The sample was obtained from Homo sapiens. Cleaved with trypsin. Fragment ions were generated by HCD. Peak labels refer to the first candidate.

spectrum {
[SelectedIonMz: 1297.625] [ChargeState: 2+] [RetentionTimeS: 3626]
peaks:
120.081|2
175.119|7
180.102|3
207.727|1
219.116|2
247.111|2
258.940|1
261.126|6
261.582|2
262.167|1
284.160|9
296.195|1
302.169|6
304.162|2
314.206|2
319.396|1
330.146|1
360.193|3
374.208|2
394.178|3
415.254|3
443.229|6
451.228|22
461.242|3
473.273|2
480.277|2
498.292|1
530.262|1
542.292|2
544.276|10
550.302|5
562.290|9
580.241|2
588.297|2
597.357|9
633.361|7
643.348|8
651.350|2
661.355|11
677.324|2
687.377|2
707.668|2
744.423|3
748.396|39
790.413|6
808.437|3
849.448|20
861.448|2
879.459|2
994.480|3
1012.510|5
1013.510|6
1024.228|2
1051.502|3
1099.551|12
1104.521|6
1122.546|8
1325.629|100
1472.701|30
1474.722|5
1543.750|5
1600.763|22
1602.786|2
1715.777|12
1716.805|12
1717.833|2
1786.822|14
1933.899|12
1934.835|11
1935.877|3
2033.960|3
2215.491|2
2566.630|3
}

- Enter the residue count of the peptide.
  The peptide is 23 residues long.

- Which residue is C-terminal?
  Arginine, written R.

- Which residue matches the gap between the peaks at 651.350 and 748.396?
  Observed difference: 97.046. Matching residue: proline (P). Residue mass: 97.053.

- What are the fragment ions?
  F immonium 120.081; y1 175.119; int. M[Oxidation]V-CO 219.116; int. M[Oxidation]V 247.111; int. LM[Oxidation] 261.126; b3-H2O 284.160; int. SLL-H2O 296.195; b3 302.169; y2 304.162; int. SLL 314.206; int. LM[Oxidation]V 360.193; int. LLM[Oxidation] 374.208; int. M[Oxidation]VF 394.178; b4 415.254; y3 451.228; int. SLLM[Oxidation] 461.242; b5-CH4SO 498.292; b5-H2O 544.276; y4 550.302; b5 562.290; b6-CH4SO 597.357; a6 633.361; b6-H2O 643.348; y5 651.350; b6 661.355; b7-CH4SO 744.423; y6 748.396; b7-H2O 790.413; b7 808.437; y7 849.448; b8-H2O 861.448; b8 879.459; b9 994.480; y8 1012.510; y8 M+1 1013.510; b10 1051.502; y9 1099.551; b11-H2O 1104.521; b11 1122.546; y11 1325.629; y12 1472.701; y13 1543.750; y14 1600.763; y15 1715.777; y16 1786.822; y17 1933.899

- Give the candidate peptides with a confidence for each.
  * TSLLM[Oxidation]VFADGAFPESYTPTVFER (confidence 99%)

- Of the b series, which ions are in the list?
  b3, b4, b5, b6, b7, b8, b9, b10 and b11.

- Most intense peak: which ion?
  The signal at m/z 1325.629 is annotated y11: the last 11 residues (PESYTPTVFER), charge 1+.